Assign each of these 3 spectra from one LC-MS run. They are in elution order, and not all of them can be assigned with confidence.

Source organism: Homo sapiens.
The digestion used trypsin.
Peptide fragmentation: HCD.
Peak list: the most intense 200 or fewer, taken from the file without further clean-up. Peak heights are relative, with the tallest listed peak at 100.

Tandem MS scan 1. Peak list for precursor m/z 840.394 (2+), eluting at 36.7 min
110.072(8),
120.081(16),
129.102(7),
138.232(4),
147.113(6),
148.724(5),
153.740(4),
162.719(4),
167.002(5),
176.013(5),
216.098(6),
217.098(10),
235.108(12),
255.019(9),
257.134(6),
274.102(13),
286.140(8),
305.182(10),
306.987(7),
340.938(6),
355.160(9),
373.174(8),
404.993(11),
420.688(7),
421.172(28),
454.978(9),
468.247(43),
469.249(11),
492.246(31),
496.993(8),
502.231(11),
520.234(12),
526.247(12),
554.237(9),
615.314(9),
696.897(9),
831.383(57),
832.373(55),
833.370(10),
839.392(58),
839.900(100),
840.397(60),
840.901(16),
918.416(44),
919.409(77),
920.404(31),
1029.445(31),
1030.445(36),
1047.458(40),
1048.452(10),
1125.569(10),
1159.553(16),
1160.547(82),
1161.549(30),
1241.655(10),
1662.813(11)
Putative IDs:
#1 FSEGVLQSPSQ[Deamidated]DQEK [about even, 40%]
#2 FSEGVLQ[Deamidated]SPSQDQEK [less likely, 35%]
#3 FSEGVLQSPSQDQ[Deamidated]EK [less likely, 25%]
Measured neutral mass: 1678.773 Da
Ions assigned for the leading candidate: 120.081 (Imm-F); 129.102 (y1-H2O); 147.113 (y1); 216.098 (int. QS); 217.098 (b2-H2O); 235.108 (b2); 274.102 (int. SEG); 286.140 (int. EGV); 373.174 (int. SEGV); 421.172 (b4); 492.246 (a5); 502.231 (b5-H2O); 520.234 (b5); 615.314 (b6-H2O); 831.383 (parent-H2O++); 832.373 (y7); 833.370 (y7 M+1); 840.397 (parent++); 840.901 (parent++ M+1); 919.409 (y8); 920.404 (y8 M+1); 1029.445 (y9-H2O); 1030.445 (y9-NH3); 1047.458 (y9); 1048.452 (y9 M+1); 1160.547 (y10); 1161.549 (y10 M+1)

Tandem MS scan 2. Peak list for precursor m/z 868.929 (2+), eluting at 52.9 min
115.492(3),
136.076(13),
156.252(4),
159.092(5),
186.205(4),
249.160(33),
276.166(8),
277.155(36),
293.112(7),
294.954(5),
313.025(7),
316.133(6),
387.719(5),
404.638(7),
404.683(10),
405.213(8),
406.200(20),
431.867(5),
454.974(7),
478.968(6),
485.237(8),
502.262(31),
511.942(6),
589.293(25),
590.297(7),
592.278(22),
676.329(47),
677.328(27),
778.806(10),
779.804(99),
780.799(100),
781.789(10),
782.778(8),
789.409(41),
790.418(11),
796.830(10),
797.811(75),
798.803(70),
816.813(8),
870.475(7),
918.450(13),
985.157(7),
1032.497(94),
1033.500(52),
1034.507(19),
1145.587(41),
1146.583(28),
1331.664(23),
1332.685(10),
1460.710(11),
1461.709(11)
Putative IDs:
#1 IYQ[Deamidated]WINELSSPETR [almost certain, 99%]
Backbone bonds with an ion: 11 of 13
Measured neutral mass: 1735.843 Da
Ions assigned: 136.076 (Imm-Y); 159.092 (Imm-W); 249.160 (a2); 276.166 (y2); 277.155 (b2); 293.112 (int. YQ[Deamidated]); 316.133 (int. Q[Deamidated]W); 405.213 (y3); 406.200 (b3); 485.237 (y4-NH3); 502.262 (y4); 589.293 (y5); 590.297 (y5 M+1); 592.278 (b4); 676.329 (y6); 677.328 (y6 M+1); 789.409 (y7); 790.418 (y7 M+1); 918.450 (y8); 1032.497 (y9); 1033.500 (y9 M+1); 1034.507 (y9 M+2); 1145.587 (y10); 1146.583 (y10 M+1); 1331.664 (y11); 1460.710 (y12); 1461.709 (y12 M+1)

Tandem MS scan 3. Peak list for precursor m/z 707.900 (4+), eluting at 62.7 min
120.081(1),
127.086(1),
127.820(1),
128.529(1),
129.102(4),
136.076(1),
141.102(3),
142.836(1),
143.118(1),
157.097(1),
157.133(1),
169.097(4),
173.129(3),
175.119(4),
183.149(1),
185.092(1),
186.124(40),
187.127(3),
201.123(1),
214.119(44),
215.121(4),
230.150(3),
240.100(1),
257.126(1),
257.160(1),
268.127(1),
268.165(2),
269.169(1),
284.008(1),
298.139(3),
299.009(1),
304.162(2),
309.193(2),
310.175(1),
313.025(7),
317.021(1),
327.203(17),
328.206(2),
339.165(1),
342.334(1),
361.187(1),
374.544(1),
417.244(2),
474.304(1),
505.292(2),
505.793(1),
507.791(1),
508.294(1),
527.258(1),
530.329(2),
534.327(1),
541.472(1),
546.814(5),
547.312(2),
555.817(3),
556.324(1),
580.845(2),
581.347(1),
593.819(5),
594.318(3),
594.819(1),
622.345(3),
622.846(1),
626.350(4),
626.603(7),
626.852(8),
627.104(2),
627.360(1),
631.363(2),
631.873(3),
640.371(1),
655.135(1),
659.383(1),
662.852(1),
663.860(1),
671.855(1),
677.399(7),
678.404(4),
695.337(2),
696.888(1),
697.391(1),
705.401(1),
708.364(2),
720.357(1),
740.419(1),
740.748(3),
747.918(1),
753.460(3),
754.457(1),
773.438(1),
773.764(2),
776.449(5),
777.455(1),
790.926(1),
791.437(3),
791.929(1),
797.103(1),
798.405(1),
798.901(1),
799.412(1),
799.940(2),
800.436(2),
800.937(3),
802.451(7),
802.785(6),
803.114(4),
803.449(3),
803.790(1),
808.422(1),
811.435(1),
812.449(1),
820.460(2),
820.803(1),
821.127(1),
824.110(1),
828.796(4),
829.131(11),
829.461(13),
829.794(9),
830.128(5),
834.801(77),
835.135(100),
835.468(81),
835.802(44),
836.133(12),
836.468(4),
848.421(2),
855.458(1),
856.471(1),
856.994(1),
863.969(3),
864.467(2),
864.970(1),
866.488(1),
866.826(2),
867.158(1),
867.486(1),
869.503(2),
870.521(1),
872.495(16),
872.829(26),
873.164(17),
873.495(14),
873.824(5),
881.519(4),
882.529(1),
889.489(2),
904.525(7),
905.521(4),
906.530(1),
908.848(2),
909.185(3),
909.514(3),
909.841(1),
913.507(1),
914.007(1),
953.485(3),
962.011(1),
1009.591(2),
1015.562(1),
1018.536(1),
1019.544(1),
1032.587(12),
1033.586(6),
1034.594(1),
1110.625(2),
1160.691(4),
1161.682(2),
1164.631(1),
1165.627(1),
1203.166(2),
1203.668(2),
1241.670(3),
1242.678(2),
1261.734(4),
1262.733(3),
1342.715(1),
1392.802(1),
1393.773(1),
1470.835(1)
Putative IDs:
#1 NVIPSVTRVLQQTMTKQQVFLLER [almost certain, 99%]
Backbone bonds with an ion: 16 of 23
Measured neutral mass: 2827.571 Da
Ions assigned: 120.081 (Imm-F); 157.097 (int. PS-CO); 173.129 (int. VT-CO); 175.119 (y1); 185.092 (int. PS); 186.124 (a2); 187.127 (a2 M+1); 201.123 (int. VT); 214.119 (b2); 215.121 (b2 M+1); 230.150 (int. TK); 257.126 (int. QQ); 257.160 (int. KQ); 304.162 (y2); 309.193 (b3-H2O); 310.175 (b3-NH3); 327.203 (b3); 328.206 (b3 M+1); 417.244 (y3); 507.791 (y8-H2O++); 508.294 (y8-H2O++ M+1); 530.329 (y4); 580.845 (y9++); 581.347 (y9++ M+1); 626.350 (y21++++); 626.603 (y21++++ M+1); 626.852 (y21++++ M+2); 627.104 (y21++++ M+3); 631.363 (y10++); 659.383 (y5-H2O); 677.399 (y5); 678.404 (y5 M+1); 696.888 (y11++); 697.391 (y11++ M+1); 740.419 (y18+++); 773.438 (y19+++); 802.451 (y20+++); 802.785 (y20+++ M+1); 803.114 (y20+++ M+2); 803.449 (y20+++ M+3); 811.435 (y13++); 834.801 (y21+++); 835.135 (y21+++ M+1); 835.468 (y21+++ M+2); 835.802 (y21+++ M+3); 872.495 (y22+++); 872.829 (y22+++ M+1); 873.164 (y22+++ M+2); 873.495 (y22+++ M+3); 904.525 (y7); 905.521 (y7 M+1); 906.530 (y7 M+2); 1015.562 (y8-NH3); 1032.587 (y8); 1033.586 (y8 M+1); 1034.594 (y8 M+2); 1203.166 (y20++); 1203.668 (y20++ M+1); 1261.734 (y10); 1262.733 (y10 M+1)